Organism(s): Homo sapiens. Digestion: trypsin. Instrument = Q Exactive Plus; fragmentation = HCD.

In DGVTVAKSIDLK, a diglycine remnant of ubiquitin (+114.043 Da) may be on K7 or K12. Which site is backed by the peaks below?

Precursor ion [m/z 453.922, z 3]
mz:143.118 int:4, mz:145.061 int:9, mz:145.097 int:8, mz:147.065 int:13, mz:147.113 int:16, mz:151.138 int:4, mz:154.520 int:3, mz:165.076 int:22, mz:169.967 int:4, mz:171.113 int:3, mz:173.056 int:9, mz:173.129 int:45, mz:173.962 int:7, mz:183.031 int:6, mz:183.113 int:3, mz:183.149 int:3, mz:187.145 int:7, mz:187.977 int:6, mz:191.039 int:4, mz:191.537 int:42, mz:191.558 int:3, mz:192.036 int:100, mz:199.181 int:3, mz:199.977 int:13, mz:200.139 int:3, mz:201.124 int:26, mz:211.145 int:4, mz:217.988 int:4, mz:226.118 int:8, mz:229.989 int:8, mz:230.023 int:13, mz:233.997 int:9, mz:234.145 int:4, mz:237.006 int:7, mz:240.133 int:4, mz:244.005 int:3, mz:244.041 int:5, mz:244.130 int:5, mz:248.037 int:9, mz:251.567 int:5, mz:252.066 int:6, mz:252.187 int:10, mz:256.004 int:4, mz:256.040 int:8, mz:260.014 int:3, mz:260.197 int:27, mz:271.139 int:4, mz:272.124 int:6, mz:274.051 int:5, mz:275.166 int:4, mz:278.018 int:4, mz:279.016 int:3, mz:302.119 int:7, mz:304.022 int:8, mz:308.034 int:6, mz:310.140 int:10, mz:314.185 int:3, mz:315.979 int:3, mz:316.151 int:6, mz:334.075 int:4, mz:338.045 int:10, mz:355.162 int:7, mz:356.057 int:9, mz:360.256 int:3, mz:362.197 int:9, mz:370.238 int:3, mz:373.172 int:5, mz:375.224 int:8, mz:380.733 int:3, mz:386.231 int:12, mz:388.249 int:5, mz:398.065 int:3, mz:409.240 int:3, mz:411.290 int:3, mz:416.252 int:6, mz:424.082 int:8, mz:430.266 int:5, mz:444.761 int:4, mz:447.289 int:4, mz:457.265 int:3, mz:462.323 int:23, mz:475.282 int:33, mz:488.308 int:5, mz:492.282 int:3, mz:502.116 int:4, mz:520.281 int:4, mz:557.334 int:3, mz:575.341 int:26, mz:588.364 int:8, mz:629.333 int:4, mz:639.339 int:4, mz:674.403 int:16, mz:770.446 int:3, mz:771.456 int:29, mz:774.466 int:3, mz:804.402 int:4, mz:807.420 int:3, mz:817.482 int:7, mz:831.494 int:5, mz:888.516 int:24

Modified at K7: DGVTVAK[GG]SIDLK. A modification at K7 accounts for y1 at 147.113, y2 at 260.197 and y5 at 575.341, whereas one at K12 does not.

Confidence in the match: very strong
Explained peaks:
| m/z | ion |
|---|---|
| 145.06 | a2 |
| 147.11 | y1 |
| 173.06 | b2 |
| 244.13 | a3 |
| 260.20 | y2 |
| 272.12 | b3 |
| 355.16 | b4-H2O |
| 373.17 | b4 |
| 375.22 | y3 |
| 409.24 | y6^2 |
| 444.76 | y7^2 |
| 488.31 | y4 |
| 557.33 | y5-H2O |
| 575.34 | y5 |
| 817.48 | y6 |
| 888.52 | y7 |